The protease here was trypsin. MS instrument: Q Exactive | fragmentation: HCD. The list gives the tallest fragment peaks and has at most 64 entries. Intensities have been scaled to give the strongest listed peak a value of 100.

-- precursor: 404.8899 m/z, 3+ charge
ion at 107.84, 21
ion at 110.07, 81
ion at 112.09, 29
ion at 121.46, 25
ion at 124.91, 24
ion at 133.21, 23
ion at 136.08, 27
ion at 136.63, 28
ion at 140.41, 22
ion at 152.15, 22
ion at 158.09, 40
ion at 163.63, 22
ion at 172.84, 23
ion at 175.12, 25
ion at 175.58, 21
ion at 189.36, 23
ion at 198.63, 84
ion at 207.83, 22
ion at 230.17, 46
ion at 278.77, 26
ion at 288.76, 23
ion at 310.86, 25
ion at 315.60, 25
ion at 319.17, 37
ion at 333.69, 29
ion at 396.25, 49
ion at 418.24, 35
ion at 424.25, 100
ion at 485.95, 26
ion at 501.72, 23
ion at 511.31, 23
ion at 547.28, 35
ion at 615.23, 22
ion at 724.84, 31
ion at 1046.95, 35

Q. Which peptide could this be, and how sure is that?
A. [+229.1629]-GHLEEVGSR [very high, 99%]

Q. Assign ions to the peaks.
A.
110.07 H immonium
112.09 R-NH3 immonium
158.09 y1-NH3
175.12 y1
230.17 cleaved tag
319.17 y3
333.69 b4^2
396.25 a2
418.24 y4
424.25 b2
547.28 y5

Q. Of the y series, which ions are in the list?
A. y1, y3, y4 and y5.